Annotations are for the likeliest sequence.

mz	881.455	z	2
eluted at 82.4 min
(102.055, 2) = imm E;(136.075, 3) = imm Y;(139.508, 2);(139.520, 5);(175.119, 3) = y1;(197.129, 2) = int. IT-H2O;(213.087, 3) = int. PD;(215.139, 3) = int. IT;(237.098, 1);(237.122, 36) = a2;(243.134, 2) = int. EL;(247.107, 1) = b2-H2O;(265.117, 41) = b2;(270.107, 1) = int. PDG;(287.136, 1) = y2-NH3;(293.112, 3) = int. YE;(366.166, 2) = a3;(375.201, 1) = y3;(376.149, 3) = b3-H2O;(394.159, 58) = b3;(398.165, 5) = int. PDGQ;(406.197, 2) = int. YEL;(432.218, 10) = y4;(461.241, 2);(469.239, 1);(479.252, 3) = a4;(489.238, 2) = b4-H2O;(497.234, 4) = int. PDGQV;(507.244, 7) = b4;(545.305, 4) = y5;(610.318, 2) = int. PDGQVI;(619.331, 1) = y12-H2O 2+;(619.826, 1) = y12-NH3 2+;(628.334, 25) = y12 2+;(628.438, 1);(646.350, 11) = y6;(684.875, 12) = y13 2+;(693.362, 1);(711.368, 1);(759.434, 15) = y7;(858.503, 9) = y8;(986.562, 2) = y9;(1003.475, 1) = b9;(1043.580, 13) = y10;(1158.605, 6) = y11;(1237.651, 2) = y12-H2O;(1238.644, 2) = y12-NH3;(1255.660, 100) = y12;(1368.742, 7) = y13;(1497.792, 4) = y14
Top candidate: TYELPDGQVITIGAER
Chance of being right: 99%
Theoretical neutral mass: 1760.8945 Da
Cleavages seen: 13 of 15
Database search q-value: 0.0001
Measured neutral mass: 1760.895 Da

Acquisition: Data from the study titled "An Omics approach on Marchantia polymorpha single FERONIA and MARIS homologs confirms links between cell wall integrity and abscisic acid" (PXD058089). Sampled organism(s): Marchantia polymorpha. The proteins underwent trypsin digestion. How were the spectra acquired? On Q Exactive Plus, using HCD.